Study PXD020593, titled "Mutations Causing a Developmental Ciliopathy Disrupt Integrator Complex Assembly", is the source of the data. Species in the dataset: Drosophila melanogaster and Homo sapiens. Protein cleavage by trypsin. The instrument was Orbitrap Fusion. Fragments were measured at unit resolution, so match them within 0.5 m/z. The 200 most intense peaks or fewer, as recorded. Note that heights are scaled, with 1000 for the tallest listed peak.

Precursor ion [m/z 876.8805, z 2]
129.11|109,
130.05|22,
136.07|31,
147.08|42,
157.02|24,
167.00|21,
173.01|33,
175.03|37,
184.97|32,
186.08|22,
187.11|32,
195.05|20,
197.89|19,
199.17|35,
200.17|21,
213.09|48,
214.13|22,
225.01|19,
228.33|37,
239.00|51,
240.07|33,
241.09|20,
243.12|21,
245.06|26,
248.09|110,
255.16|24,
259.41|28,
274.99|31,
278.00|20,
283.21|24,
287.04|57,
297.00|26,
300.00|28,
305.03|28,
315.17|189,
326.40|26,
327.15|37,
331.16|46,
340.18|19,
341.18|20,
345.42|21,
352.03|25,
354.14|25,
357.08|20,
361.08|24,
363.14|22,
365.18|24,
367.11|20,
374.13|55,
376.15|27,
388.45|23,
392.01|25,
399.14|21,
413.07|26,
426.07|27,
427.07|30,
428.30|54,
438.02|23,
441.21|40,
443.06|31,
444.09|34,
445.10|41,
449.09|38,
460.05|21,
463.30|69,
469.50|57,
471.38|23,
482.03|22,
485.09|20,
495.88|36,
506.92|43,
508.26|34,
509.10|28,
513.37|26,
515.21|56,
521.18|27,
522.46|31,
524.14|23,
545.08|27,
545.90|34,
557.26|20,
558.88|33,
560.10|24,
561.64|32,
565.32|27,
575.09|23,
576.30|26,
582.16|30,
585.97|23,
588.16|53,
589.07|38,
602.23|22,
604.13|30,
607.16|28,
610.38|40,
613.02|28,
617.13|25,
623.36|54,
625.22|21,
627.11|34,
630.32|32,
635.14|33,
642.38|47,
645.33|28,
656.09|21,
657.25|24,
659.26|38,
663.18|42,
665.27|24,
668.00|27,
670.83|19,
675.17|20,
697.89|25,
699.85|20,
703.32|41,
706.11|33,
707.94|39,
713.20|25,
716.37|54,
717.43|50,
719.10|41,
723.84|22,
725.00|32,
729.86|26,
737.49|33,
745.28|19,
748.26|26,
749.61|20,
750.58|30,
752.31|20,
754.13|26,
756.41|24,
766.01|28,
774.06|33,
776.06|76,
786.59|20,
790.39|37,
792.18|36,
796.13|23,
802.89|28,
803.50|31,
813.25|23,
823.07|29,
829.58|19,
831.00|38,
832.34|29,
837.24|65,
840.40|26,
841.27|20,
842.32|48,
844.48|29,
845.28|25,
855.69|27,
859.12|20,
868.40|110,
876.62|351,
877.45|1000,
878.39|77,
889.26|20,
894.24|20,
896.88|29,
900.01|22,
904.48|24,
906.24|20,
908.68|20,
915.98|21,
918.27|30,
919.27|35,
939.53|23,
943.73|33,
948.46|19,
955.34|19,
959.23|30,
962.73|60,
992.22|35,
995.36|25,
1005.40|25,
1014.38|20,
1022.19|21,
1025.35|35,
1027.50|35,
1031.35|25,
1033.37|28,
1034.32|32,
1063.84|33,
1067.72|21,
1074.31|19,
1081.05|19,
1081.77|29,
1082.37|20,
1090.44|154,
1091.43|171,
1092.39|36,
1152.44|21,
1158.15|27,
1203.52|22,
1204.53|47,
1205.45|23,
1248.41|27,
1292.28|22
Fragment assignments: y1 147.08, y3 315.17, y4 428.30, y6 659.26, y7 716.37, y10 1033.37, y11 1090.44, y12 1203.52, b2 248.09, b3 305.03, b5 463.30, b7 663.18, y1-H2O 129.11, b3-H2O 287.04, b4-H2O 374.13, b5-H2O 445.10
Proposed sequence: SC[+57.0215]GSASLGDSDGAC[+57.0215]LPAK - almost certain, 99%
Molecular formula: C68H113N21O29S2; Explained intensity: 14%; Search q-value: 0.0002; Organism: Drosophila melanogaster; Order taken from the database: S1-C2, S4-A5, D9-D11, A13-C14, P16-A17